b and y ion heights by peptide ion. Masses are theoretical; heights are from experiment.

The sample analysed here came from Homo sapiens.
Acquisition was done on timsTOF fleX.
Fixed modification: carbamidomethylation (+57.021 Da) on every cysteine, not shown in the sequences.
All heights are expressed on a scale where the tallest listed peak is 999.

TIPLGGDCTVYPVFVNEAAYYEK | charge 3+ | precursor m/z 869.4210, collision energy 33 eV
425.276 = 862 b4
439.219 = 246 y3
482.297 = 807 b5
602.282 = 534 y4
617.293 = 958 y10^2+
673.319 = 739 y5
715.354 = 889 y12^2+
744.356 = 766 y6
796.885 = 862 y13^2+
873.399 = 151 y7
915.424 = 972 b9
987.442 = 999 y8
1014.492 = 178 b10
1086.510 = 410 y9
1148.036 = 643 y20^2+
1177.556 = 534 b11
1196.562 = 739 y21^2+
1233.579 = 985 y10
1332.647 = 793 y11
1373.677 = 329 b13
1429.700 = 999 y12

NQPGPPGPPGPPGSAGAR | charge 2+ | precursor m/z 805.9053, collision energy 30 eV
712.374 = 999 y8
963.501 = 643 y11
1020.522 = 876 y12
1214.628 = 301 y14
1368.702 = 520 y16

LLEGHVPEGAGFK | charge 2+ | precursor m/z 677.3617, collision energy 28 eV
479.261 = 324 y5
550.298 = 649 b5
608.304 = 999 y6
649.367 = 830 b6
705.357 = 623 y7
804.425 = 765 y8
875.462 = 636 b8
932.484 = 649 b9
941.484 = 688 y9
998.505 = 337 y10

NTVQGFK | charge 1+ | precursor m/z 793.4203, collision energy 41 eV
315.166 = 999 b3
351.203 = 703 y3
479.261 = 740 y4
578.330 = 863 y5
647.315 = 888 b6
679.377 = 407 y6

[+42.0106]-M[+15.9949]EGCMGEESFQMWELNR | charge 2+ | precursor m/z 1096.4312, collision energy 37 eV
289.162 = 605 y2
319.096 = 500 b2
376.117 = 757 b3
402.246 = 999 y3
531.289 = 711 y4
536.148 = 711 b4
667.188 = 810 b5
717.368 = 900 y5
724.210 = 484 b6
848.408 = 114 y6
853.253 = 553 b7
976.467 = 363 y7
982.295 = 280 b8
1069.327 = 515 b9
1123.535 = 348 y8
1210.567 = 182 y9
1216.396 = 439 b10
1339.610 = 401 y10
1344.454 = 318 b11
1475.495 = 83 b12

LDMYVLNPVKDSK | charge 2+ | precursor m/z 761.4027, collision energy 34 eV
234.145 = 938 y2
360.159 = 691 b3
477.267 = 777 y4
523.222 = 863 b4
622.291 = 333 b5
673.388 = 666 y6
735.375 = 506 b6
787.431 = 913 y7
849.417 = 469 b7
900.515 = 506 y8
999.583 = 999 y9
1162.647 = 419 y10
1173.634 = 407 b10
1288.661 = 345 b11
1293.687 = 222 y11

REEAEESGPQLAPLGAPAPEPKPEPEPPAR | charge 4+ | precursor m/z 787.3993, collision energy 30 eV
557.244 = 557 b10^2+
613.786 = 999 b11^2+
615.273 = 422 b5
649.305 = 543 b12^2+
744.316 = 422 b6
782.884 = 469 b15^2+
791.915 = 516 y15^2+
820.426 = 617 y16^2+
888.369 = 228 b8
925.494 = 617 y18^2+
961.013 = 557 y19^2+
1113.481 = 349 b10
1117.600 = 469 y10
1226.565 = 342 b11
1343.695 = 60 y12

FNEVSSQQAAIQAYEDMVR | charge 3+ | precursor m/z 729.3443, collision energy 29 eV
405.228 = 384 y3
406.684 = 579 y6^2+
490.230 = 154 b4
506.232 = 721 y8^2+
520.255 = 307 y4
562.774 = 999 y9^2+
577.262 = 319 b5
633.811 = 225 y11^2+
649.297 = 337 y5
792.352 = 408 b7
805.386 = 420 y14^2+
812.361 = 402 y6
883.398 = 757 y7
991.448 = 378 b9
1011.456 = 248 y8
1062.485 = 461 b10
1124.541 = 313 y9
1175.569 = 195 b11
1195.578 = 154 y10
1266.615 = 461 y11

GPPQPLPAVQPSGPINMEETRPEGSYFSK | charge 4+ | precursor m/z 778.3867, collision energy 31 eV
380.193 = 829 b4
477.246 = 320 b5
590.330 = 641 b6
650.812 = 999 y11^2+
688.330 = 94 y6
758.420 = 565 b8
837.875 = 584 y14^2+
857.488 = 189 b9
942.943 = 594 y16^2+
971.454 = 547 y17^2+
985.547 = 283 b10
1014.970 = 481 y18^2+
1063.497 = 754 y19^2+
1127.526 = 867 y20^2+
1177.060 = 622 y21^2+
1226.653 = 85 b13

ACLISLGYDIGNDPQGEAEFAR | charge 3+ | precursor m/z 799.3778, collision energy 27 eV
345.159 = 238 b3
393.224 = 138 y3
458.243 = 455 b4
502.743 = 961 y9^2+
522.267 = 331 y4
545.275 = 241 b5
560.257 = 162 y10^2+
593.304 = 196 y5
645.789 = 344 y12^2+
658.359 = 531 b6
702.331 = 293 y13^2+
715.381 = 103 b7
722.347 = 176 y6
759.845 = 420 y14^2+
779.368 = 176 y7
841.376 = 424 y15^2+
869.887 = 69 y16^2+
878.444 = 320 b8
907.427 = 300 y8
926.429 = 355 y17^2+
969.945 = 999 y18^2+
993.471 = 217 b9
1004.480 = 190 y9
1106.555 = 217 b10
1119.506 = 262 y10
1163.577 = 303 b11
1233.549 = 69 y11
1277.620 = 38 b12
1290.571 = 155 y12
1392.646 = 245 b13

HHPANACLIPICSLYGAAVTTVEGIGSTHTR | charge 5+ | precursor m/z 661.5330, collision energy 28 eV
413.226 = 54 y3
451.208 = 419 b8^2+
479.241 = 185 y9^2+
507.751 = 395 b9^2+
514.273 = 126 y4
556.277 = 502 b10^2+
557.258 = 287 b5
579.299 = 485 y11^2+
601.305 = 419 y5
612.819 = 502 b11^2+
629.823 = 999 y12^2+
658.327 = 353 y6
679.357 = 497 y13^2+
714.876 = 377 y14^2+
736.350 = 497 b13^2+
750.394 = 461 y15^2+
771.411 = 221 y7
778.905 = 227 y16^2+
788.326 = 269 b7
828.432 = 221 y8
860.437 = 419 y17^2+
901.410 = 407 b8
957.475 = 66 y9
1014.494 = 502 b9
1224.631 = 168 b11
1258.639 = 395 y12
1395.689 = 54 b27^2+

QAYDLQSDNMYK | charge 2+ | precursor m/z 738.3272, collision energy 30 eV
310.176 = 321 y2
363.166 = 349 b3
441.217 = 636 y3
478.193 = 440 b4
555.260 = 384 y4
591.277 = 391 b5
670.286 = 636 y5
719.336 = 419 b6
757.319 = 999 y6
806.368 = 461 b7
885.377 = 259 y7
921.395 = 482 b8
998.461 = 265 y8
1035.438 = 238 b9
1113.488 = 475 y9
1166.478 = 168 b10
1276.551 = 175 y10
1329.542 = 342 b11

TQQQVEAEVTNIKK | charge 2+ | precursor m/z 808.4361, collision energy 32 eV
275.208 = 890 y2
585.299 = 418 b5
702.451 = 500 y6
785.379 = 518 b7
831.493 = 999 y7
914.421 = 327 b8
1031.573 = 336 y9
1469.759 = 254 b13

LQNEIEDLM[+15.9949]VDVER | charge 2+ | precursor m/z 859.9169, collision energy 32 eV
242.150 = 520 b2
304.162 = 895 y2
356.193 = 437 b3
403.230 = 444 y3
485.235 = 645 b4
518.257 = 278 y4
598.320 = 999 b5
617.325 = 423 y5
727.362 = 500 b6
764.361 = 62 y6
842.389 = 395 b7
877.445 = 472 y7
992.472 = 243 y8
1102.509 = 229 b9
1121.514 = 458 y9
1201.577 = 166 b10
1234.598 = 284 y10
1316.604 = 173 b11
1477.684 = 62 y12